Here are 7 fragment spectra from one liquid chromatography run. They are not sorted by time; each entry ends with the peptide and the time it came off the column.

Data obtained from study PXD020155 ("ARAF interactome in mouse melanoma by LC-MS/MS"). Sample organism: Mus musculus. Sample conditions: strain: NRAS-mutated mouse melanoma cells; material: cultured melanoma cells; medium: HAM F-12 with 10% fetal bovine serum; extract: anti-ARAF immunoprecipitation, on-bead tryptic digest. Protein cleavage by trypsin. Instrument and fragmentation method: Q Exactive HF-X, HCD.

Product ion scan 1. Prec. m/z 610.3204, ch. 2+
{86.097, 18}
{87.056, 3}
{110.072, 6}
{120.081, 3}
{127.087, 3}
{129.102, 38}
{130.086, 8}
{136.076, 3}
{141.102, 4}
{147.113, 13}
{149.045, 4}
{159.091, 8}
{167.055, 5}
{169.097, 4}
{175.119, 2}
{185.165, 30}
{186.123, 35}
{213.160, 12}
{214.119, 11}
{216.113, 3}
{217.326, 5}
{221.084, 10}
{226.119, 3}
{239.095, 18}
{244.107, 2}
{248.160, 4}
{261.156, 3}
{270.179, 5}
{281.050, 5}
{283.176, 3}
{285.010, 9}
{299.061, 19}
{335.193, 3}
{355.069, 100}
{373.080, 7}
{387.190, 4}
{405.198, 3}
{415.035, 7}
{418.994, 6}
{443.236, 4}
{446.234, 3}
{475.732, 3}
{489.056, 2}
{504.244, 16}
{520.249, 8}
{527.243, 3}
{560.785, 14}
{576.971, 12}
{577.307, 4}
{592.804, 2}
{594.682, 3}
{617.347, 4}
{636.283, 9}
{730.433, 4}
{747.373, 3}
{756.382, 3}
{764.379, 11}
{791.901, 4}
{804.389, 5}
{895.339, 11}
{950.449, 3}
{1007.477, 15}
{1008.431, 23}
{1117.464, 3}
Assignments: imm. L/I at 86.10 | y1-H2O at 129.10 | y1-NH3 at 130.09 | y1 at 147.11 | imm. W at 159.09 | a2 at 185.17 | b2 at 213.16 | y2 at 248.16 | b3 at 270.18 | y3 at 335.19 | y8²⁺ at 475.73 | y9²⁺ at 504.24 | y10²⁺ at 560.79 | y6 at 636.28 | y7 at 764.38 | y8 at 950.45 | y9 at 1007.48
Putative peptide: VLGWKDGESTK, almost certain
Eluted at 32.2 min

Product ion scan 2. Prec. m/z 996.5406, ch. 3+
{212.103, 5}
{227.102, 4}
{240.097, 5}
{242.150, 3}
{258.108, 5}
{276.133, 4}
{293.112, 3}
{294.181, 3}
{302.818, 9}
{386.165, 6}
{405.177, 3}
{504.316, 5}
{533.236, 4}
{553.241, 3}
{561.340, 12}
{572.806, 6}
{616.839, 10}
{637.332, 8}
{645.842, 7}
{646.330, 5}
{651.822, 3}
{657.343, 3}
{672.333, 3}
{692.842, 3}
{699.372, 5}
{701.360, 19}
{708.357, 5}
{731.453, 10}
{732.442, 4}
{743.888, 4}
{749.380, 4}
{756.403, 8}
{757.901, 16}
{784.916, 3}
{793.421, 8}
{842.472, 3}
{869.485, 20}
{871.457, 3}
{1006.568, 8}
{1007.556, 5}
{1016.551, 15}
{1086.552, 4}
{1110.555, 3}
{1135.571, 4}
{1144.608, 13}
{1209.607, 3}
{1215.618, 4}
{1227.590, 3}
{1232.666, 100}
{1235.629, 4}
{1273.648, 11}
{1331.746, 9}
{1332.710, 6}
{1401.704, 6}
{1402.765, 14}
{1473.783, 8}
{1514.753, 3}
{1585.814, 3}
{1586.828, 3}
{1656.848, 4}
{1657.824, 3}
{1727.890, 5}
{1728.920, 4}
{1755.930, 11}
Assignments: int PE at 227.10 | int QE-H2O at 240.10 | b3 at 242.15 | int QE at 258.11 | int FQ at 276.13 | y2 at 294.18 | int QEQ at 386.17 | int FQE at 405.18 | y4 at 504.32 | int FQEQ at 533.24 | y5 at 561.34 | b10²⁺ at 572.81 | y11²⁺ at 616.84 | b11²⁺ at 637.33 | int PEFQGL at 672.33 | b12-NH3²⁺ at 692.84 | b12²⁺ at 701.36 | y7 at 731.45 | b13-NH3²⁺ at 749.38 | b7 at 756.40 | b13²⁺ at 757.90 | b14-NH3²⁺ at 784.92 | b14²⁺ at 793.42 | y8-NH3 at 842.47 | b8 at 869.49 | y9 at 1006.57 | b9 at 1016.55 | b10 at 1144.61 | y11-NH3 at 1215.62 | y11 at 1232.67 | b11 at 1273.65 | y12 at 1331.75 | b12 at 1401.70 | y13 at 1402.77 | y14 at 1473.78 | b14 at 1585.81 | b14 M+1 at 1586.83 | b15 at 1656.85 | b16 at 1755.93
Putative peptide: VAATRQEIFQEQLAAVPEFQGLGPLFK, almost certain
Eluted at 92.4 min

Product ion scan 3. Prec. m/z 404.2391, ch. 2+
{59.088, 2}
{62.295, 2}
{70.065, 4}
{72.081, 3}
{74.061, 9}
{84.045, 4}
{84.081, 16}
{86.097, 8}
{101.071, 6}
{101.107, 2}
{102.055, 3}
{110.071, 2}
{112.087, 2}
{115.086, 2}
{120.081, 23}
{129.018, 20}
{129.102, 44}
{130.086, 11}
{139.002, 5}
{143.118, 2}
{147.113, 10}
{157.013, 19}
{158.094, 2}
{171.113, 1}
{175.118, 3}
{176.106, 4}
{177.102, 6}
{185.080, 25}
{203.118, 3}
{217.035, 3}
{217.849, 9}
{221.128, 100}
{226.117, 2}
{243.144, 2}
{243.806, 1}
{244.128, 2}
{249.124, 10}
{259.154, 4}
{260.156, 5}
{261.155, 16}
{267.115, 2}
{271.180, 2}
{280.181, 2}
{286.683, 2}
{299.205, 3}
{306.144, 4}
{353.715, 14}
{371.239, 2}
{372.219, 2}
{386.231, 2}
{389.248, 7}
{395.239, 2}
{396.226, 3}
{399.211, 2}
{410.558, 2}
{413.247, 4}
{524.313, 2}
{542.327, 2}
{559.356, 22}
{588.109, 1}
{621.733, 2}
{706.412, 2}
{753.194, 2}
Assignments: a1 at 74.06 | imm. K-NH3 at 84.08 | imm. L/I at 86.10 | imm. K at 101.11 | imm. F at 120.08 | y1-H2O at 129.10 | y1-NH3 at 130.09 | int GL-CO at 143.12 | y1 at 147.11 | int GL at 171.11 | a2 at 221.13 | y2-H2O at 243.14 | y2-NH3 at 244.13 | b2 at 249.12 | y2 at 261.16 | y5²⁺ at 280.18 | int GLK at 299.21 | b3 at 306.14 | y6²⁺ at 353.72 | y3-H2O at 371.24 | y3-NH3 at 372.22 | y3 at 389.25 | precursor-H2O²⁺ at 395.24 | int GLKN at 413.25 | y5-NH3 at 542.33 | y5 at 559.36
Putative peptide: TFGLKNK, almost certain
Eluted at 22.7 min

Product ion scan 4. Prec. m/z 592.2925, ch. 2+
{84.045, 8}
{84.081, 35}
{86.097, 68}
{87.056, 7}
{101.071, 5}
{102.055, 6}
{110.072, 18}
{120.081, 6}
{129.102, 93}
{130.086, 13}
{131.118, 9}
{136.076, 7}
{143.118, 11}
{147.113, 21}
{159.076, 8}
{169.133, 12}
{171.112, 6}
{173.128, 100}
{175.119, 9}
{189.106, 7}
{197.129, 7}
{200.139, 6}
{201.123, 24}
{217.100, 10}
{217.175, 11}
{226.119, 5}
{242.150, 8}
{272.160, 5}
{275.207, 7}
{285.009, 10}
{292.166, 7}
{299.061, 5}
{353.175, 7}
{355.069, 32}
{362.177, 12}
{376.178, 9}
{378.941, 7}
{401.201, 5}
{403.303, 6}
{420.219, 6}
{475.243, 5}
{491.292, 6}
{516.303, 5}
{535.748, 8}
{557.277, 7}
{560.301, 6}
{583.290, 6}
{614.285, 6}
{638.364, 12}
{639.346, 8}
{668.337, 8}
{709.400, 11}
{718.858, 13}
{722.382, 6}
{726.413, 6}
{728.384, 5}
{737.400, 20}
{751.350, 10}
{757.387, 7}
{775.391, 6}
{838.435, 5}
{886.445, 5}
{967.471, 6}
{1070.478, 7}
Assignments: imm. E-H2O at 84.05 | imm. K-NH3 at 84.08 | imm. L/I at 86.10 | imm. E at 102.06 | imm. F at 120.08 | y1-H2O at 129.10 | y1-NH3 at 130.09 | y1 at 147.11 | a2 at 189.11 | b2 at 217.10 | y8-H2O²⁺ at 475.24 | y4 at 491.29 | y9²⁺ at 535.75 | precursor-H2O²⁺ at 583.29 | y5 at 638.36 | y6 at 709.40 | y7 at 838.44 | y8 at 967.47 | y9 at 1070.48
Putative peptide: ICEEAFTRSK, almost certain
Eluted at 30.3 min

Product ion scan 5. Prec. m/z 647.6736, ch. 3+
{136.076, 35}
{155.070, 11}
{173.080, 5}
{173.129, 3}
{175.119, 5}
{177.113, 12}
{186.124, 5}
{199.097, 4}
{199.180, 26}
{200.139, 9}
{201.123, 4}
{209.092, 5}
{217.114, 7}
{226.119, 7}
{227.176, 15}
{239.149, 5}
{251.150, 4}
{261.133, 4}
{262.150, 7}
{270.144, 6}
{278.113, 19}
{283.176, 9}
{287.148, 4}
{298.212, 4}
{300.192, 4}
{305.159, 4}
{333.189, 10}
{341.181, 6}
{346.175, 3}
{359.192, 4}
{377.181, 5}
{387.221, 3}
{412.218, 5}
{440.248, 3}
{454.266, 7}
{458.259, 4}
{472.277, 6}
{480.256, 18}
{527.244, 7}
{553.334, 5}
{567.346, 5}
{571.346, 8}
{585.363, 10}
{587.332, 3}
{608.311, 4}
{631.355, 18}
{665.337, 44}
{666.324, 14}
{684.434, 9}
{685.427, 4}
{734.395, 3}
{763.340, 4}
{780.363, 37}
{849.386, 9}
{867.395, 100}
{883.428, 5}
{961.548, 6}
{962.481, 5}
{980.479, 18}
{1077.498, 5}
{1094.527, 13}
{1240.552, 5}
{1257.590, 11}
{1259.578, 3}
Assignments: imm. Y at 136.08 | int SL-CO at 173.13 | y1 at 175.12 | a2 at 199.18 | int SL at 201.12 | b2 at 227.18 | y2 at 262.15 | int YN at 278.11 | b3 at 298.21 | int SLV at 300.19 | y3 at 333.19 | int LASS at 359.19 | int VYN at 377.18 | int SSLV at 387.22 | b5-H2O at 454.27 | b5 at 472.28 | y4 at 480.26 | b6-H2O at 567.35 | b6 at 585.36 | y5 at 608.31 | y6 at 665.34 | b7 at 684.43 | y7-NH3 at 763.34 | y7 at 780.36 | y8-H2O at 849.39 | y8 at 867.40 | y9 at 980.48 | y10-NH3 at 1077.50 | y10 at 1094.53 | y11-NH3 at 1240.55 | y11 at 1257.59
Putative peptide: ILASSLVYNISDGQFASR, almost certain
Eluted at 80.3 min

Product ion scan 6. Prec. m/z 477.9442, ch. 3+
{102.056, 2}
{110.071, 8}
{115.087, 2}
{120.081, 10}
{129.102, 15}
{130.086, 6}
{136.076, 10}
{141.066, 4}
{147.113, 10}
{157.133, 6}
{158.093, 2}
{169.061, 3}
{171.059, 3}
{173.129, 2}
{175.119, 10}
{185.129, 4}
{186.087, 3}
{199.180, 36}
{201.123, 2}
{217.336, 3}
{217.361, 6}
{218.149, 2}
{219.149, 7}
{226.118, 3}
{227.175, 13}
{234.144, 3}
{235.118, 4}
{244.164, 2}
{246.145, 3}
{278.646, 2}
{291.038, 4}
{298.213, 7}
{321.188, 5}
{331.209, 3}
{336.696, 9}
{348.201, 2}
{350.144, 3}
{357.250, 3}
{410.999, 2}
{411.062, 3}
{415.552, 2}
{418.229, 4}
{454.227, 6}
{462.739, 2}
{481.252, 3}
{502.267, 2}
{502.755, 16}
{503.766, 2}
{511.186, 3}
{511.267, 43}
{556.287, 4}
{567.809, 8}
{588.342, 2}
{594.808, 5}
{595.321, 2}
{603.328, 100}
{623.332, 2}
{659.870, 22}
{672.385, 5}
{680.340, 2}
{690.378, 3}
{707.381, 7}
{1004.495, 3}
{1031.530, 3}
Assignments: imm. H at 110.07 | int IA-CO at 157.13 | y1-NH3 at 158.09 | y1 at 175.12 | int IA at 185.13 | a2 at 199.18 | b2 at 227.18 | int PH at 235.12 | b3 at 298.21 | y5²⁺ at 336.70 | int LPH at 348.20 | int PHD at 350.14 | y7-NH3²⁺ at 454.23 | y7²⁺ at 462.74 | y8-H2O²⁺ at 502.27 | y8-NH3²⁺ at 502.76 | y8²⁺ at 511.27 | y9²⁺ at 567.81 | y10²⁺ at 603.33 | y11²⁺ at 659.87 | y5 at 672.39 | y8-NH3 at 1004.50
Putative peptide: IIALPHDNRQVR, almost certain
Eluted at 31.0 min

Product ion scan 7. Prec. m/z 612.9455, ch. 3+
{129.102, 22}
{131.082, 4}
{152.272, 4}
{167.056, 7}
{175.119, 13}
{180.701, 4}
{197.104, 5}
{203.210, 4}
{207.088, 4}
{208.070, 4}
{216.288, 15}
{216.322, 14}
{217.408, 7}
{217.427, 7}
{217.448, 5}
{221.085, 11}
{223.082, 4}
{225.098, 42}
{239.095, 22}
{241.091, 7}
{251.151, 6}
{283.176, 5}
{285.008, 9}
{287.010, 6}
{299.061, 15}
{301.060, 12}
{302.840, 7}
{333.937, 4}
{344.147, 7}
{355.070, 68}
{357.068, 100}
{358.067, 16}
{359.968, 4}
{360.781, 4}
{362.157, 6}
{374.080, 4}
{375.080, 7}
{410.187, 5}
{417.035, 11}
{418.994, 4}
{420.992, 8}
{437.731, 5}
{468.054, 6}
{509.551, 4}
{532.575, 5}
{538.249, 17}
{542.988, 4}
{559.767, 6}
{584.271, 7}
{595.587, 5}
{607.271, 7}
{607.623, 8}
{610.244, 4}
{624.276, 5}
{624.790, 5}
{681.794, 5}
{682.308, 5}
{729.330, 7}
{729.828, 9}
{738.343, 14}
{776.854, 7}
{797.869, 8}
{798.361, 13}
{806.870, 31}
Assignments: y1 at 175.12 | a2 at 197.10 | b2-H2O at 207.09 | b2 at 225.10 | b3-H2O at 344.15 | b3 at 362.16 | y6²⁺ at 437.73 | y12³⁺ at 538.25 | y8²⁺ at 559.77 | precursor-NH3³⁺ at 607.27 | y9²⁺ at 624.28 | y10²⁺ at 681.79 | y11-H2O²⁺ at 729.33 | y11-NH3²⁺ at 729.83 | y11²⁺ at 738.34 | y12-H2O²⁺ at 797.87 | y12-NH3²⁺ at 798.36 | y12²⁺ at 806.87
Putative peptide: SHHLDEDEERERER, almost certain
Eluted at 16.3 min